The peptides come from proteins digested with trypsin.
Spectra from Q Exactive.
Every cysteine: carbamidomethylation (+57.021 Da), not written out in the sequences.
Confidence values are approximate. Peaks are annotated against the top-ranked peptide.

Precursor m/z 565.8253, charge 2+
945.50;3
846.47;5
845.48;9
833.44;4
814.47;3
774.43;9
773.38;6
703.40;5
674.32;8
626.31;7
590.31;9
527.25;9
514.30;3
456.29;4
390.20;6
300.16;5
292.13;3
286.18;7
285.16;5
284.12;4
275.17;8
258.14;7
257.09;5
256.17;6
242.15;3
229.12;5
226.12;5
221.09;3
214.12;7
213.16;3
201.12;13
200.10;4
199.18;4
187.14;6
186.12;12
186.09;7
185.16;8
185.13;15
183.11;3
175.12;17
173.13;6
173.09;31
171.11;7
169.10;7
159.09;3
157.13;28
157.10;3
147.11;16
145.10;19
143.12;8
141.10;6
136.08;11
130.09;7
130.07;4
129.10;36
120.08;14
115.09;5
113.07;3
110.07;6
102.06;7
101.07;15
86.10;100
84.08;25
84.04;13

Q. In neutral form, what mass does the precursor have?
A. 1129.636 Da, the result of (m/z minus 1.00728) times 2.

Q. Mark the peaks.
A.
- 147.11: y1 +K
- 275.17: y2 +Q
- 390.20: y3 +D
- 590.31: y5 +SL
- 703.40: y6 +L
- 774.43: y7 +A
- 845.48: y8 +A
- 173.09: b2 +TA
- 286.18: b3 +L
- 129.10: y1-H2O
- 130.09: y1-NH3
- 258.14: y2-NH3
- 145.10: a2
- 256.17: ALA internal
- 84.04: immonium Q-NH3
- 84.08: immonium K-NH3
- 86.10: immonium L/I
- 101.07: immonium Q

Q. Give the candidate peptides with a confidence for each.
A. TALAALSLDQK
Posterior probability: 99%